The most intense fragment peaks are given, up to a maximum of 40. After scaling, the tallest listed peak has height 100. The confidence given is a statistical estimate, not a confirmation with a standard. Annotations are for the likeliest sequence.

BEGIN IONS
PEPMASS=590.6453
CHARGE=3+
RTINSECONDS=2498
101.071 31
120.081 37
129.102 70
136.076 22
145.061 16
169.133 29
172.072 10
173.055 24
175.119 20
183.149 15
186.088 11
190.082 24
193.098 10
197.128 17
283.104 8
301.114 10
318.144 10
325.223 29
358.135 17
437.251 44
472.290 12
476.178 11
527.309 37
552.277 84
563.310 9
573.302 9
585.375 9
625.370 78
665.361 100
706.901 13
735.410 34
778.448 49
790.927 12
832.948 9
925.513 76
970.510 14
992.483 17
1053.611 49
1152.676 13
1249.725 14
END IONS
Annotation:
- 101.07: Q immonium
- 120.08: F immonium
- 136.08: Y immonium
- 145.06: a2
- 169.13: PV-CO internal
- 173.06: b2
- 175.12: y1
- 186.09: GQ internal
- 197.13: PV internal
- 283.10: b3-H2O
- 301.11: b3
- 318.14: GYP internal
- 325.22: PVK internal
- 358.14: b4
- 437.25: y3
- 472.29: PVKF internal
- 527.31: y8 2+
- 552.28: y4
- 585.38: PVKFL internal
- 625.37: y10 2+
- 665.36: y5
- 706.90: y11 2+
- 735.41: y12 2+
- 778.45: y6
- 790.93: y13-NH3 2+
- 925.51: y7
- 992.48: b9
- 1053.61: y8
- 1152.68: y9
- 1249.73: y10
Top candidate: DGQGYPVKFLIDYVR
Confidence in the match: very high
Formula: C83H124N20O23 | Calculated monoisotopic mass: 1768.9148 Da | Precursor mass error: -0.4 ppm | Cleavages seen: 12 of 14 | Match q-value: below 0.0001 | From protein: Glucan endo-1,3-beta-D-glucosidase (Amuc_0724, B2UQ26) | Species: Akkermansia muciniphila | Observed mass: 1768.914 Da

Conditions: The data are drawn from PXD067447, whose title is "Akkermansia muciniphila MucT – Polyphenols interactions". The material is from Akkermansia muciniphila ATCC BAA-835. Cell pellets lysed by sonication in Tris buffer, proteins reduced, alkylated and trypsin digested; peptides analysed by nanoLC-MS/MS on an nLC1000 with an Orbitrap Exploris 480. Sample conditions: strain: MucT (ATCC BAA-835); material: cells; medium: basal medium; treatment: vehicle control; time: 21 h. Proteolysis was carried out with trypsin. The fragmentation method was HCD, and the measurements were made on Orbitrap Exploris 480.